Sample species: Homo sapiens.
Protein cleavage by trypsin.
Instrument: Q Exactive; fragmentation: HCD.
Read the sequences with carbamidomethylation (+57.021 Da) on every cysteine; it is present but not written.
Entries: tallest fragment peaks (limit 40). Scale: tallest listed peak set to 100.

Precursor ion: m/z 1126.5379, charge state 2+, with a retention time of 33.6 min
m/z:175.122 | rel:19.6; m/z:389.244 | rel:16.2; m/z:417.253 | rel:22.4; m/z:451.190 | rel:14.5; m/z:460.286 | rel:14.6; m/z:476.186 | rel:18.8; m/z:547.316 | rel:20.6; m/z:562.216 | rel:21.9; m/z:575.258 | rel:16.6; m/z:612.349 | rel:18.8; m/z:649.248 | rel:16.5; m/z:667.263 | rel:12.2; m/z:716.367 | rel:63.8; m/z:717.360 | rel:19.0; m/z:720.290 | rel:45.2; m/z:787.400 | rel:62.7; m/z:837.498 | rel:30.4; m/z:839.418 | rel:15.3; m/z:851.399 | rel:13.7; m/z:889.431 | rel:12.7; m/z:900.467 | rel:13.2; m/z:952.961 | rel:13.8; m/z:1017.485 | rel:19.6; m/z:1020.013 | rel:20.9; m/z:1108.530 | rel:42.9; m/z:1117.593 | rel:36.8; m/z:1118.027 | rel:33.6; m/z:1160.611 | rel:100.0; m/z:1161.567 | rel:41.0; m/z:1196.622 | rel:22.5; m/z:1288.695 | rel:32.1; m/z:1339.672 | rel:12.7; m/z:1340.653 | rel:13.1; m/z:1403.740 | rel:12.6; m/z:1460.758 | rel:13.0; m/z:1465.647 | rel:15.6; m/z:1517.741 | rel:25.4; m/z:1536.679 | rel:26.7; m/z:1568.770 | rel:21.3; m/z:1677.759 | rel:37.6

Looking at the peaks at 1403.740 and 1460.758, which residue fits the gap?
The spacing comes out at 57.018. That corresponds to glycine (G), residue mass 57.021.

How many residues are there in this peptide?
A total of 20 residues.

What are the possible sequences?
SMEQVCGGDKPYIAPSDLER
Confidence: 99%
Alternatives: none

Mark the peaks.
y1 at 175.12 | y3 at 417.25 | y6 at 716.37 | y7 at 787.40 | y8 at 900.47 | y10 at 1160.61 | y11 at 1288.70 | y12 at 1403.74 | y13 at 1460.76 | y14 at 1517.74 | y15 at 1677.76 | y15^2 at 839.42 | y17^2 at 952.96 | y18^2 at 1017.49 | b4 at 476.19 | b5 at 575.26 | b13 at 1465.65 | b14 at 1536.68 | prec-NH3^2 at 1118.03

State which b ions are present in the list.
b4, b5, b13 and b14.

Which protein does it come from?
Atlastin-2 (ATL2, Q8NHH9), residues 397 to 416.

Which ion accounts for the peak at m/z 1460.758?
Ion y13 is the peak at m/z 1460.758: the last 13 residues (GDKPYIAPSDLER), charge 1+.

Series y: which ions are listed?
y1, y3, y6, y7, y8, y10, y11, y12, y13, y14, y15, y17 and y18.